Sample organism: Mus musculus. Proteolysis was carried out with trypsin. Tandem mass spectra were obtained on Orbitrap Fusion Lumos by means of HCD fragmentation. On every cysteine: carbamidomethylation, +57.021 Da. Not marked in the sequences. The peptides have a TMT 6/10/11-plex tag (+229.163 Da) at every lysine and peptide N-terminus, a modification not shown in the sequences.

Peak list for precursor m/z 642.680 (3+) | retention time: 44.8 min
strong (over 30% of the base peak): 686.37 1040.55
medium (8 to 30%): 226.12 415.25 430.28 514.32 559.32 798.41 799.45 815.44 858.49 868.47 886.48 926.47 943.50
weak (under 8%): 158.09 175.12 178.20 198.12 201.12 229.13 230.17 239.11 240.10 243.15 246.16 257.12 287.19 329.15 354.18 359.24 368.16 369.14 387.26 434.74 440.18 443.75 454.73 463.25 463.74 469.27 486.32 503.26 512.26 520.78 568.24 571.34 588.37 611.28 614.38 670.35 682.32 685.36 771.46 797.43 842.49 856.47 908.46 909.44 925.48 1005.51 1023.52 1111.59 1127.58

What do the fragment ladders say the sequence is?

Neutral mass 1925.018 Da (precursor m/z 642.680, 3+).

The y-ion series, read from the C-terminus, with a start of 19.018 (water plus a proton):
y1 175.12: +156.10 = R
y2 246.16: +71.04 = A
y3 359.24: +113.08 = L/I
y4 430.28: +71.04 = A
y5 559.32: +129.04 = E
y7 815.44: +256.12 = a gap consistent with Q + Q
y8 943.50: +128.06 = Q
y9 1040.55: +97.05 = P
y10 1127.58: +87.03 = S
MH+ exceeds the last y ion by 798.45, corresponding to a gap (residues unknown)

From a start of one proton (1.007), the b ions read from the N-terminal end:
b1 287.19: +286.18 = G with the terminal +229.16
b2 415.25: +128.06 = Q
b3 514.32: +99.07 = V
b4 571.34: +57.02 = G
b5 686.37: +115.03 = D
b6 799.45: +113.08 = L/I
b7 886.48: +87.03 = S
b9 1111.59: +225.11 = perhaps P + Q (order unknown)

So far the sequence reads GQVGDLSPQ[gap 256.12]EALAR, with masses in place of the unread parts. Read L as L or I.

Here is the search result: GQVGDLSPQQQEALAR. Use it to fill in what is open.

QQ weighs 256.117, for the gap of 256.12.
The peptide's calculated mass is 1925.017 Da.

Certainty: 0.99
What each peak is:
* 158.09 = y(1)-NH3
* 175.12 = y(1)
* 198.12 = internal PQ-CO
* 201.12 = internal LS
* 226.12 = internal PQ
* 229.13 = y(2)-NH3
* 230.17 = tag ion
* 246.16 = y(2)
* 257.12 = internal QQ
* 287.19 = b(1)
* 329.15 = internal QEA
* 354.18 = internal PQQ
* 359.24 = y(3)
* 387.26 = a(2)
* 415.25 = b(2)
* 430.28 = y(4)
* 463.25 = y(8)-H2O^2
* 463.74 = y(8)-NH3^2
* 486.32 = a(3)
* 512.26 = y(9)-NH3^2
* 514.32 = b(3)
* 520.78 = y(9)^2
* 559.32 = y(5)
* 571.34 = b(4)
* 611.28 = internal PQQQE
* 670.35 = y(6)-NH3
* 682.32 = internal PQQQEA
* 686.37 = b(5)
* 771.46 = a(6)
* 797.43 = y(7)-H2O
* 798.41 = y(7)-NH3
* 799.45 = b(6)
* 815.44 = y(7)
* 858.49 = a(7)
* 868.47 = b(7)-H2O
* 886.48 = b(7)
* 925.48 = y(8)-H2O
* 926.47 = y(8)-NH3
* 943.50 = y(8)
* 1023.52 = y(9)-NH3
* 1040.55 = y(9)
* 1111.59 = b(9)
* 1127.58 = y(10)